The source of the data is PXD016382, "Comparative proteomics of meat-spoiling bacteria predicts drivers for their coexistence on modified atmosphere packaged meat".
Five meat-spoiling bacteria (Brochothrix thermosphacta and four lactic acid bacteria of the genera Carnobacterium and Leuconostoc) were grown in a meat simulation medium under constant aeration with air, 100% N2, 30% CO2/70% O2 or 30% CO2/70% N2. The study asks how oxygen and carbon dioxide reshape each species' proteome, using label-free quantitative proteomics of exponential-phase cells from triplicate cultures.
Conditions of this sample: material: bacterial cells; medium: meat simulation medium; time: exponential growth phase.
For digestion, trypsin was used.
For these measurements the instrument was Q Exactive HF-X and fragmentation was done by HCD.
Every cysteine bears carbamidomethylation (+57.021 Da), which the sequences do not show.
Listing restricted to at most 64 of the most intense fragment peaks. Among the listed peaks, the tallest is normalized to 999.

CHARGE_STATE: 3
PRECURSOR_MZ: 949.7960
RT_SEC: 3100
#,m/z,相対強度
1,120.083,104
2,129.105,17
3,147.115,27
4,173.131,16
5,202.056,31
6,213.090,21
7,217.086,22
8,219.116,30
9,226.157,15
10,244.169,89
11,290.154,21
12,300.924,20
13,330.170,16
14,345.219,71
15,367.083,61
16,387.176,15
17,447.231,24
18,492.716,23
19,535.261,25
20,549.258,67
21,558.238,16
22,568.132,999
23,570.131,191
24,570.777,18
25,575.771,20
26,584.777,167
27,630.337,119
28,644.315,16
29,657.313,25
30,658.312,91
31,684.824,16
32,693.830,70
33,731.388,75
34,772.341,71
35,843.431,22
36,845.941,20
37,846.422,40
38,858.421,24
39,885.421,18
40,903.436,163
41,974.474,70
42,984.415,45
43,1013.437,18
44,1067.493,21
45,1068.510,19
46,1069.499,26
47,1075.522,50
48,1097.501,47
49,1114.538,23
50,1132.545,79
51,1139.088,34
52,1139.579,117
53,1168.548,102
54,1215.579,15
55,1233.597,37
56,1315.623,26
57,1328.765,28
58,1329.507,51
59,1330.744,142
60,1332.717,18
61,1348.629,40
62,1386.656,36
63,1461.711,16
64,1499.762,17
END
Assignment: TATHM(ox)VDPDIAFALDTGTAGDTPGMTPK
P(correct): 99%
Molecular formula: C121H191N31O44S2
Precursor mass error: +19.6 ppm
Share of listed intensity explained: 52%
Bond coverage: 20 of 27
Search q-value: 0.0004
Protein match: M42 family metallopeptidase (MX635_07650, A0AAW8RF50)
Residues: 222-249
Species: Carnobacterium divergens
Neutral mass: 2846.366 Da
Order taken from the database: T1-M5, P8-D9, P23-M25
Ion assignments:
  147.115 y1
  244.169 y2
  345.219 y3
  630.337 y6
  731.388 y7
  846.422 y8
  903.436 y9
  974.474 y10
  1075.522 y11
  1132.545 y12
  1233.597 y13
  1348.629 y14
  1461.711 y15
  558.238 b5
  657.313 b6
  772.341 b7
  984.415 b9
  492.716 b9++
  1097.501 b10
  549.258 b10++
  1168.548 b11
  584.777 b11++
  1315.623 b12
  658.312 b12++
  1386.656 b13
  693.830 b13++
  858.421 b16++
  129.105 y1-H2O
  226.157 y2-H2O
  885.421 y9-H2O
  1114.538 y12-H2O
  1215.579 y13-H2O
  575.771 b11-H2O++
  684.824 b13-H2O++
  213.090 internal DP
  217.086 internal DT
  219.116 internal AF
  290.154 internal AFA
  330.170 internal LDT
  387.176 internal TPGM
  447.231 internal DIAF
  120.083 immonium F